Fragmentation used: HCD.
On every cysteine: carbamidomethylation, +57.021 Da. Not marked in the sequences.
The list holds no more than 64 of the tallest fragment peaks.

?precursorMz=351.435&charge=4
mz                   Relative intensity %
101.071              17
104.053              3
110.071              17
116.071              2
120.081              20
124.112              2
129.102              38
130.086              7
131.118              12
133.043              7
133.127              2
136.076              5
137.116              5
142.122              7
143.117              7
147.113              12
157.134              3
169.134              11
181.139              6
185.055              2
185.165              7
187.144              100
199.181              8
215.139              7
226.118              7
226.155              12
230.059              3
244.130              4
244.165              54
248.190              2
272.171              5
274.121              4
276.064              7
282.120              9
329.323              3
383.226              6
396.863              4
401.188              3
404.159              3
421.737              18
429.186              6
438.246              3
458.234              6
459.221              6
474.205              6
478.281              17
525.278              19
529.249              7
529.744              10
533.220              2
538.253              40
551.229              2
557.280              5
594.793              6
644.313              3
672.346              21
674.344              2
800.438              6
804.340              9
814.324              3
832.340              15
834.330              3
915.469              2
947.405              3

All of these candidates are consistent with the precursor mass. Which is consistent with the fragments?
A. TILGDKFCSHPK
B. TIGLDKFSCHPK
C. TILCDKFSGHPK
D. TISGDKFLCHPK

Select C (TILCDKFSGHPK). Ion matches (b and y): 6 for A, 5 for B, 12 for C and 5 for D.

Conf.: confident
Peak annotations: 110.071: H immonium | 120.081: F immonium | 129.102: y1-H2O | 130.086: y1-NH3 | 133.043: C(cam) immonium | 147.113: y1 | 187.144: a2 | 215.139: b2 | 226.155: y2-H2O | 244.130: internal DK | 244.165: y2 | 274.121: internal LC | 276.064: internal CD | 282.120: internal SGH | 396.863: y10 3+ | 404.159: internal CDK | 429.186: internal FSGH | 438.246: y4 | 458.234: y8 2+ | 525.278: y5 | 529.249: y9-H2O 2+ | 529.744: y9-NH3 2+ | 538.253: y9 2+ | 551.229: internal CDKF | 594.793: y10 2+ | 672.346: y6 | 800.438: y7 | 915.469: y8